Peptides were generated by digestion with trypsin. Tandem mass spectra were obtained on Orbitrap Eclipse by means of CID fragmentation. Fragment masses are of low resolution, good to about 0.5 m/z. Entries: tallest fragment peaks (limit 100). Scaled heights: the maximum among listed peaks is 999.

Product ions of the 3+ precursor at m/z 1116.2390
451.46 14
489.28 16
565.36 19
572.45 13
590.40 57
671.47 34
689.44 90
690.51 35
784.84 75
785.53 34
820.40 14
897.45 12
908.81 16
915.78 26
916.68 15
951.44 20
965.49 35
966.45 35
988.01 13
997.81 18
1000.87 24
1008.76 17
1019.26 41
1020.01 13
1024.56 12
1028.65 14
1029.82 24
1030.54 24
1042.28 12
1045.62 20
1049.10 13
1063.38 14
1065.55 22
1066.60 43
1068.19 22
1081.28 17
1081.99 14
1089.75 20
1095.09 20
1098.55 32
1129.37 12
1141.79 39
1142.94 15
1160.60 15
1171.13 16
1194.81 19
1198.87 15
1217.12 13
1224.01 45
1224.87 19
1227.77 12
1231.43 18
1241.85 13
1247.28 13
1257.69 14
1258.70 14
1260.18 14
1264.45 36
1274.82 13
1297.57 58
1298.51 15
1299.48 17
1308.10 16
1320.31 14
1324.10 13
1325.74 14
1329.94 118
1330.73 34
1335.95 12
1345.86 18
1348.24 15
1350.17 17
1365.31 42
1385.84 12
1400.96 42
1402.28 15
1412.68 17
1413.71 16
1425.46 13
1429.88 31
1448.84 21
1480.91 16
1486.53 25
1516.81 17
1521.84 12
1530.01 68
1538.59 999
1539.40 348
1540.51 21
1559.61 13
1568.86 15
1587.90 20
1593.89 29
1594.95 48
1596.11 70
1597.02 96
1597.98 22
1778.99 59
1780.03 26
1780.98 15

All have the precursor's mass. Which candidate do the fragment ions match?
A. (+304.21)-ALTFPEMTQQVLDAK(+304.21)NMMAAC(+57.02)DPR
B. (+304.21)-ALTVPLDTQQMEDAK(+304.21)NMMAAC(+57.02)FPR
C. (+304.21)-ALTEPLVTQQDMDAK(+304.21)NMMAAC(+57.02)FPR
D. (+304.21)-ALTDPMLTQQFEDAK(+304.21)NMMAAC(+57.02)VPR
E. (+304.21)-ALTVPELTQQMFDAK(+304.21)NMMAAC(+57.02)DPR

Pick E, (+304.21)-ALTVPELTQQMFDAK(+304.21)NMMAAC(+57.02)DPR. b and y ion matches: 20 for A, 10 for B, 11 for C, 6 for D and 26 for E.

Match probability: 99%
Assigned peaks:
1538.59  b22²⁺
1329.94  b18²⁺ or y20²⁺
689.44  b4 or y6
784.84  y11²⁺
1778.99  b13
590.40  b3
1400.96  b20²⁺
1365.31  b19²⁺
1141.79  b15²⁺
1264.45  b17²⁺
1429.88  y22²⁺
1780.03  b13 M+1
1486.53  y23²⁺
1065.55  y9
951.44  y8